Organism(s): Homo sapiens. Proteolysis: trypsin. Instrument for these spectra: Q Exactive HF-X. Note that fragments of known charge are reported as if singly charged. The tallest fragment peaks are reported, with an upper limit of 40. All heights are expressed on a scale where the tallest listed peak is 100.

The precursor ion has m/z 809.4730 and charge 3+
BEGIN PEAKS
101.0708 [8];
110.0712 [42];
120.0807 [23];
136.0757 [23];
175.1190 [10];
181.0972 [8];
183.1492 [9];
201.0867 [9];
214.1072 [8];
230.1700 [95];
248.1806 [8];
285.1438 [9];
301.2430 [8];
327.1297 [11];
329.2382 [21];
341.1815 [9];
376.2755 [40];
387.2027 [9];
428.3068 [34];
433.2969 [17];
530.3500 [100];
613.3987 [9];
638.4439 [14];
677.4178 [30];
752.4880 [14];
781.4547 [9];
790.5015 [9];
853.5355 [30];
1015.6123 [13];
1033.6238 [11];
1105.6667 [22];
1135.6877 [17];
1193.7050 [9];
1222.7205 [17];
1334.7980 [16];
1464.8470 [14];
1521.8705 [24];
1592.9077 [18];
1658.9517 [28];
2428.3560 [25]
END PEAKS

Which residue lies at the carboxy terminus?
Lysine (K).

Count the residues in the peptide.
It contains 19 residues.

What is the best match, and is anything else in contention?
(tmt)-VVPINTPTAAVDQTLFPGK(tmt) (99%)

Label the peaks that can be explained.
530.3500 (y3+), 230.1700 (intact tag), 376.2755 (y1+), 428.3068 (b2+), 853.5355 (b6+), 677.4178 (y4+), 120.0807 (imm F), 329.2382 (b1+), 433.2969 (y2+), 752.4880 (b5+), 638.4439 (b4+), 1033.6238 (b8-H2O+), 790.5015 (y5+), 341.1815 (int PTAA), 1193.7050 (b10+), 301.2430 (a1+), 101.0708 (imm Q)

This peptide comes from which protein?
tRNA (34-2'-O)-methyltransferase regulator WDR6 (WDR6, Q9NNW5), residues 419 to 437.

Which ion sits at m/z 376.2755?
The peak at m/z 376.2755 is y1+: the last residue (K), charge 1+.